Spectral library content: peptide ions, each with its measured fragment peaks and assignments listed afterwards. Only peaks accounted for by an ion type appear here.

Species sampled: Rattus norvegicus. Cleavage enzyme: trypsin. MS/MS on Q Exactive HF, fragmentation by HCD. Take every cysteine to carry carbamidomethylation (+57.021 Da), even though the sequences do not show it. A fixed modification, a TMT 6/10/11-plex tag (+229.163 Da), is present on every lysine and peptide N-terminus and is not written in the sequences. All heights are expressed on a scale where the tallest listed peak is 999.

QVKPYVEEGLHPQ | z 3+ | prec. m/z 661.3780
102.056	81	imm. E
110.072	738	imm. H
136.076	72	imm. Y
147.077	207	y1
227.103	78	y2-NH3
230.171	321	cleaved tag
244.130	999	y2
407.784	72	b3++
457.298	49	b2
651.899	75	b7++
655.698	69	parent-NH3+++
716.418	117	b8++
744.929	501	b9++
801.472	383	b10++
869.999	115	b11++
1601.935	64	b10
Confidence: 0.99

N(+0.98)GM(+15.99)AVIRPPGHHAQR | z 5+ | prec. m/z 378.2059
110.072	999	imm. H
112.087	60	imm. R-NH3
158.093	88	y1-NH3
175.119	412	y1
230.171	294	cleaved tag
256.143	286	y4++
303.179	44	y2
345.198	129	b1
374.217	231	y3
390.220	43	y10+++
390.554	44	y10+++ isotope
402.219	601	b2
423.245	54	y11+++
423.581	60	y11+++ isotope
446.926	47	y12+++
450.243	60	y8++
511.276	116	y4
549.259	52	b3
584.830	87	y10++
Confidence: 0.90
Lower-ranked matches: N(+0.98)GMAVIRPP(+15.99)GHHAQR (0.05)